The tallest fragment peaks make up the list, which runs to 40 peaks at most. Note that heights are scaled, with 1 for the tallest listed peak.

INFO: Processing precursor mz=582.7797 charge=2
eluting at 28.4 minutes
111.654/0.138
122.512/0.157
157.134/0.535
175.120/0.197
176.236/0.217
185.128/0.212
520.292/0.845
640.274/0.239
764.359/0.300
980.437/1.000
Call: ALSEEDPTFR
Match probability: 0.85
Chemical formula: C50H77N13O19 | Precursor mass error: -0.9 ppm | Bonds covered: 4 of 9 | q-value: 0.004 | From protein: Elongation factor G (fusA2, A0A0D8FXL9) | Neutral mass: 1163.545 Da | Termini: one end was not made by the enzyme
Interpreted peaks: 175.120 y(1)+ | 520.292 y(4)+ | 764.359 y(6)+ | 980.437 y(8)+ | 185.128 b(2)+ | 157.134 a(2)+

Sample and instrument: Sample organism: Ferrimicrobium acidiphilum DSM 19497. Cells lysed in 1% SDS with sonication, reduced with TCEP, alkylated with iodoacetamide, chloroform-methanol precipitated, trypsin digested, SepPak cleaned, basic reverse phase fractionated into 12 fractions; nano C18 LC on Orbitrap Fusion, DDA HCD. Conditions of this sample: strain: DSM 19497; material: cells. The digesting enzyme was trypsin. Acquisition details: instrument Orbitrap Fusion, fragmentation HCD.